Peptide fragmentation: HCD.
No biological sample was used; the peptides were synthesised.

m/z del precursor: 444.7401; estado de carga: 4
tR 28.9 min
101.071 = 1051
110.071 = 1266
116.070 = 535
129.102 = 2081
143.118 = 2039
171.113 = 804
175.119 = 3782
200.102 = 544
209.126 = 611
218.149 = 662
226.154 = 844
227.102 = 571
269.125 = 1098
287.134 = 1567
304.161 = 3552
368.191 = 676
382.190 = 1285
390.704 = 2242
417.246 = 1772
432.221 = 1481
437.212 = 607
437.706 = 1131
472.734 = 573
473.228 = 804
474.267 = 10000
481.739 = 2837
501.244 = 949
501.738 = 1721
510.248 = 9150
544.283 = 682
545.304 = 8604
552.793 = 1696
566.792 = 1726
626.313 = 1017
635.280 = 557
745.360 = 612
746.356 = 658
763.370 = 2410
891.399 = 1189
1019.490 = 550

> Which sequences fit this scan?
KPDLGDHQAGLVAGIER
Chance of being right: 99%

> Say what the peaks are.
imm Q = 101.071 | imm H = 110.071 | LG-CO internal = 143.118 | LG internal = 171.113 | y1 = 175.119 | QA internal = 200.102 | y3(2+) = 209.126 | b2 = 226.154 | y2-NH3 = 287.134 | y2 = 304.161 | b7(2+) = 382.190 | y3 = 417.246 | b8-H2O(2+) = 437.212 | b8-NH3(2+) = 437.706 | b9-H2O(2+) = 472.734 | b9-NH3(2+) = 473.228 | y4 = 474.267 | b9(2+) = 481.739 | b10-H2O(2+) = 501.244 | b10-NH3(2+) = 501.738 | b10(2+) = 510.248 | y5 = 545.304 | b11(2+) = 566.792 | b6 = 626.313 | PDLGDH internal = 635.280 | b7-H2O = 745.360 | b7 = 763.370 | b10 = 1019.490